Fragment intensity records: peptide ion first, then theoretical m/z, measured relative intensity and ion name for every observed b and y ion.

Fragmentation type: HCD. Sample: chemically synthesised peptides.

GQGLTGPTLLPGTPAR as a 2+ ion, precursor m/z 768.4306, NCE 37
175.12 = 90 "y(1)"
186.09 = 210 "b(2)"
243.11 = 390 "b(3)"
343.21 = 150 "y(3)"
457.24 = 20 "b(5)"
598.33 = 999 "y(6)"
711.41 = 290 "y(7)"
824.50 = 100 "y(8)"
925.55 = 80 "y(9)"
1022.60 = 470 "y(10)"
1035.58 = 40 "b(11)"
1079.62 = 689 "y(11)"
1180.67 = 569 "y(12)"
1293.75 = 30 "y(13)"
1350.77 = 70 "y(14)"

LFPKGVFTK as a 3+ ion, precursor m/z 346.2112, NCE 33
147.11 = 919 "y(1)"
248.16 = 629 "y(2)"
340.21 = 140 "y(6)^2"
388.74 = 410 "y(7)^2"
395.23 = 430 "y(3)"
462.27 = 100 "y(8)^2"
494.30 = 90 "y(4)"
551.32 = 999 "y(5)"
679.41 = 839 "y(6)"
776.47 = 90 "y(7)"

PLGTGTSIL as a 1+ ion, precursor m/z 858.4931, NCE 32
132.10 = 21 "y(1)"
211.14 = 770 "b(2)"
245.19 = 125 "y(2)"
268.17 = 937 "b(3)"
332.22 = 62 "y(3)"
369.21 = 999 "b(4)"
426.23 = 416 "b(5)"
433.27 = 42 "y(4)"
490.29 = 42 "y(5)"
527.28 = 624 "b(6)"
591.33 = 146 "y(6)"
614.31 = 728 "b(7)"
648.36 = 270 "y(7)"
727.40 = 458 "b(8)"
761.44 = 125 "y(8)"

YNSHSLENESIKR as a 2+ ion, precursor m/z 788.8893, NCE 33
175.12 = 460 "y(1)"
278.11 = 190 "b(2)"
303.21 = 80 "y(2)"
365.15 = 70 "b(3)"
416.30 = 50 "y(3)"
502.20 = 160 "b(4)"
503.33 = 150 "y(4)"
589.24 = 170 "b(5)"
606.82 = 410 "y(10)^2"
632.37 = 70 "y(5)"
650.34 = 360 "y(11)^2"
702.32 = 40 "b(6)"
707.36 = 190 "y(12)^2"
746.42 = 310 "y(6)"
831.36 = 80 "b(7)"
875.46 = 350 "y(7)"
945.41 = 40 "b(8)"
988.54 = 490 "y(8)"
1074.45 = 40 "b(9)"
1075.57 = 999 "y(9)"
1212.63 = 150 "y(10)"
1299.67 = 130 "y(11)"
1402.66 = 30 "b(12)"

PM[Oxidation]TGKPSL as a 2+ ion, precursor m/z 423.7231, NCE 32
132.10 = 130 "y(1)"
219.13 = 160 "y(2)"
245.10 = 629 "b(2)"
314.66 = 80 "b(6)^2"
316.19 = 999 "y(3)"
346.14 = 120 "b(3)"
358.18 = 150 "b(7)^2"
403.16 = 70 "b(4)"
444.28 = 110 "y(4)"
501.30 = 240 "y(5)"
531.26 = 230 "b(5)"
602.35 = 529 "y(6)"
749.39 = 350 "y(7)"